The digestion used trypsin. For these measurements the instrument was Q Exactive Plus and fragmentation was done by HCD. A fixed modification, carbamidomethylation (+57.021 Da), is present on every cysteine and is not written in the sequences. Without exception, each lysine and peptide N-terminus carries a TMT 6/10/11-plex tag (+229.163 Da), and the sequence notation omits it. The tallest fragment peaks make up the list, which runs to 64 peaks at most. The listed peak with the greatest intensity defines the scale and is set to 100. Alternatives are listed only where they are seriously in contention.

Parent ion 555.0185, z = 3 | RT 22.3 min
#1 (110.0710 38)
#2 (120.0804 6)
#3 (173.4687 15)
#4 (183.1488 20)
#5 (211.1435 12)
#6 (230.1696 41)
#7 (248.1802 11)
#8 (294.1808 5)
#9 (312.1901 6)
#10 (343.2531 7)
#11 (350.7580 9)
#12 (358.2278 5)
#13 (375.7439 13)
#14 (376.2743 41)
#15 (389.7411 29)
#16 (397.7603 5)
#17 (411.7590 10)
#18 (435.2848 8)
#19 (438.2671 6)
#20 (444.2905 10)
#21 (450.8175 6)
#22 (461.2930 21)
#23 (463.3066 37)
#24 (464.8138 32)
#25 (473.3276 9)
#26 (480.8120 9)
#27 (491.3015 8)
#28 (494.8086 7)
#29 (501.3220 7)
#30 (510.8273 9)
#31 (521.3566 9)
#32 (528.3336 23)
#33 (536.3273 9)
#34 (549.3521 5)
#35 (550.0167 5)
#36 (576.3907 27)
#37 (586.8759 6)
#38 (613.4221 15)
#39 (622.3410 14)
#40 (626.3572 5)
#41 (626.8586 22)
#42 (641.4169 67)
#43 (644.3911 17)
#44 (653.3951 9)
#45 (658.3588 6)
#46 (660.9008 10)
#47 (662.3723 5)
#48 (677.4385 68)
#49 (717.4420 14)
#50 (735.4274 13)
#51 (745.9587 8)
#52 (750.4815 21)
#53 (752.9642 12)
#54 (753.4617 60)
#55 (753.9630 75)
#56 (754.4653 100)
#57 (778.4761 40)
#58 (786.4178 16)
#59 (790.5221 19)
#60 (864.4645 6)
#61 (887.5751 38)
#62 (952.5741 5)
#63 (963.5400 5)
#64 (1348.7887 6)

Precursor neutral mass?
1662.034 Da, the result of (m/z minus 1.00728) times 3.

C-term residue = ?
That is lysine (K).

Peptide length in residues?
8 residues long.

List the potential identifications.
LKVEIMDK
Conf.: 99%
Lower-ranked matches: none found

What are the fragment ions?
230.1696 (tag ion) | 343.2531 (b1) | 350.7580 (b2++) | 376.2743 (y1) | 464.8138 (b4++) | 491.3015 (y2) | 521.3566 (b5++) | 586.8759 (b6++) | 622.3410 (y3) | 644.3911 (b7++) | 660.9008 (y7++) | 735.4274 (y4) | 864.4645 (y5) | 963.5400 (y6)

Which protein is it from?
RBR-type E3 ubiquitin transferase (CTHT_0017500, G0S2K0, Chaetomium thermophilum), residues 583 to 590.

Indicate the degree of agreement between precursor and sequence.
Using the theoretical m/z of 555.0192, one obtains an error of -1.3 ppm.

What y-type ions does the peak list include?
y1, y2, y3, y4, y5, y6 and y7.

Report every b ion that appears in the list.
b1, b2, b4, b5, b6 and b7.